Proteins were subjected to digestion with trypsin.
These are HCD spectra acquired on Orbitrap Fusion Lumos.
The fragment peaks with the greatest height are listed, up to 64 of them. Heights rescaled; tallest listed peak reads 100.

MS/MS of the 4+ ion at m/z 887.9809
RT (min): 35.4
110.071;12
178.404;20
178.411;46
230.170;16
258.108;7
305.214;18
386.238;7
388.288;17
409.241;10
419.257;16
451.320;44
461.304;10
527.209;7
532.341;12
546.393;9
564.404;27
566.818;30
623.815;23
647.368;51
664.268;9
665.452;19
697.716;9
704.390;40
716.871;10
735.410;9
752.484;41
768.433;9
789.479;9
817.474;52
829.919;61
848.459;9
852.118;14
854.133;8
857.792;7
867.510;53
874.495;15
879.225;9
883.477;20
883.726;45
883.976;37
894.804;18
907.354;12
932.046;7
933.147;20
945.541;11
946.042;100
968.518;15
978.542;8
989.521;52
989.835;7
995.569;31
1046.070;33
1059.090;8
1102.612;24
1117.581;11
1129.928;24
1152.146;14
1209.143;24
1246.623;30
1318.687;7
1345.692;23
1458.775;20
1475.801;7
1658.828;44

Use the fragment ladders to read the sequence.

A precursor at m/z 887.9809 with charge 4+ means a neutral mass of 3547.894 Da.

Here is the y series, read from the C-terminus and starting from water plus a proton (19.018):
y1 451.320: +432.302 = K(+304.21)
y2 564.404: +113.084 = L/I
y3 665.452: +101.048 = T
y4 752.484: +87.032 = S
y5 867.510: +115.026 = D
y6 995.569: +128.059 = Q
y? 1318.687: +323.118 = residues left unassigned
y? 1658.828: +340.141 = residues left unassigned
What is left from the last y ion to MH+: 1890.07 = residues left unassigned

Start at 1.007 (a proton) and follow the b series from the N-terminus:
b1 419.257: +418.250 = N with the terminal +304.21
b2 532.341: +113.084 = L/I
b3 647.368: +115.027 = D
b4 704.390: +57.022 = G
b5 817.474: +113.084 = L/I
b6 874.495: +57.021 = G
b7 989.521: +115.026 = D
b8 1117.581: +128.060 = Q
b9 1246.623: +129.042 = E
b10 1345.692: +99.069 = V
b11 1458.775: +113.083 = L/I

Across the two ladders, b 1458.775 to the complement of y 1658.828: 432.31 = K(+304.21)

Combined: [TMTpro]-NLDGLGDQEVLK[TMTpro][340.141][323.118]QDSTLK[TMTpro]. These steps give only the mass of each gap. Mass does not tell L from I, so L stands for either.

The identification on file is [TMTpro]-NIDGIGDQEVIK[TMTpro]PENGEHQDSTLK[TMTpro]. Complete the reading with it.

340.141: PEN, 340.138 by calculation
323.118: GEH, 323.123 by calculation
Total: 3547.894 Da calculated, 3547.894 Da from the precursor.

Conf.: firm
Interpreted peaks: y1 (451.320), y2 (564.404), y3 (665.452), y4 (752.484), y5 (867.510), y6 (995.569), y7(2+) (566.818), y9 (1318.687), y10(2+) (716.871), y12 (1658.828), y12(2+) (829.919), y13(2+) (1046.070), y13(3+) (697.716), y14(2+) (1102.612), y14(3+) (735.410), y15(2+) (1152.146), y15(3+) (768.433), y17(3+) (854.133), b1 (419.257), b2 (532.341), b3 (647.368), b4 (704.390), b5 (817.474), b6 (874.495), b7 (989.521), b8 (1117.581), b9 (1246.623), b10 (1345.692), b11 (1458.775), b12(2+) (946.042), b14(2+) (1059.090), b17(2+) (1209.143), b18(3+) (852.118), b19(3+) (894.804), b20(3+) (933.147), y2-H2O (546.393), y6-NH3 (978.542), a5 (789.479), prec-H2O(4+) (883.477), prec-NH3(4+) (883.726), internal QE (258.108), internal PENGE (527.209), internal PENGEH (664.268), immonium H (110.071), tag ion (305.214), prec-NH3(4+) iso1 (883.976)